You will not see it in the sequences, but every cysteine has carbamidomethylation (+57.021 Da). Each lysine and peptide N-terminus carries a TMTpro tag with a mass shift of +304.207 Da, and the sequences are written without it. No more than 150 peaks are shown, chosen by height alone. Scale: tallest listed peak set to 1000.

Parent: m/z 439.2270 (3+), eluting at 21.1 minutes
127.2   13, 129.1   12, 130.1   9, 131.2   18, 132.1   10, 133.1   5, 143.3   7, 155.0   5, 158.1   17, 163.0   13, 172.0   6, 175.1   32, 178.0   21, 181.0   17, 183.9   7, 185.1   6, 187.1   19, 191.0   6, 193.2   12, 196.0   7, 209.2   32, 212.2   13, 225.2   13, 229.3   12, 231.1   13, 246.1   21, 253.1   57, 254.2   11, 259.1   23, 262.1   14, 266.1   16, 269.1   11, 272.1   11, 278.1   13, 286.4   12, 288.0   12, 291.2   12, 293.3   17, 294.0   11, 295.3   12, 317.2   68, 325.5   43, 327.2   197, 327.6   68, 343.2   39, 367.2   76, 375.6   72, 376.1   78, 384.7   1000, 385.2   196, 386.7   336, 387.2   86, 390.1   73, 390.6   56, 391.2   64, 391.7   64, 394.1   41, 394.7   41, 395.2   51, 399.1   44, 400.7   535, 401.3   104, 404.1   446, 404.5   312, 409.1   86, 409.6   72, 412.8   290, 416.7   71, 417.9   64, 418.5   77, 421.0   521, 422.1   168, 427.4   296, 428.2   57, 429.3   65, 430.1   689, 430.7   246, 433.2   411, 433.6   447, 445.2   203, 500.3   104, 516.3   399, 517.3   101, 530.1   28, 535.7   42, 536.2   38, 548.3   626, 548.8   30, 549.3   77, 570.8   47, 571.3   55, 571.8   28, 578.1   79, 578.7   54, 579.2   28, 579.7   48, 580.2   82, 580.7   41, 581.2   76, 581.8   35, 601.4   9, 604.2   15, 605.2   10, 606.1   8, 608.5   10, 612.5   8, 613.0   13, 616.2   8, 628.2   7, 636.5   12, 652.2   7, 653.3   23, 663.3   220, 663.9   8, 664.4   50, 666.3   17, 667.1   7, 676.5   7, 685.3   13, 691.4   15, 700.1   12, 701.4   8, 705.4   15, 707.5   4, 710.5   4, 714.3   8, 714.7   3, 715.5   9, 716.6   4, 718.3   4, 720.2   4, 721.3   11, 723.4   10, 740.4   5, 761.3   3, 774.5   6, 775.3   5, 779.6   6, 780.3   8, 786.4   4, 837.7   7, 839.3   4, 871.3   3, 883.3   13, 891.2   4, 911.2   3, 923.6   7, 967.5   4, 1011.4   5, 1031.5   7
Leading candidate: QDDHAQAAR (0.99)
Mods: only the fixed ones; Molecular formula: C47[13C]7H87N17[15N]2O19; Calculated monoisotopic mass: 1314.6601 Da; Precursor mass error: -0.7 ppm; Backbone bonds with an ion: 7 of 8; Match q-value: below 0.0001; Species: Streptomyces formicae
Ions assigned:
- y7++, 384.7
- b2+, 548.3
- b4++, 400.7
- precursor-H2O+++, 433.6
- y5+, 516.3
- b5-H2O++, 427.4
- b3+, 663.3
- y4+, 445.2
- y6++, 327.2
- b6++, 500.3
- y5+ isotope, 517.3
- y3+, 317.2
- b8++, 571.3
- b7++, 535.7
- y1+, 175.1
- y6+, 653.3
- y2+, 246.1

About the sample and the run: Biological source: Streptomyces formicae. Sample details: material: whole-cell biomass; medium: SFM agar; time: 5 days growth. Proteins were proteolysed with trypsin. Fragmentation: CID; instrument: Orbitrap Eclipse. The fragment scans are low resolution (about ±0.5 m/z).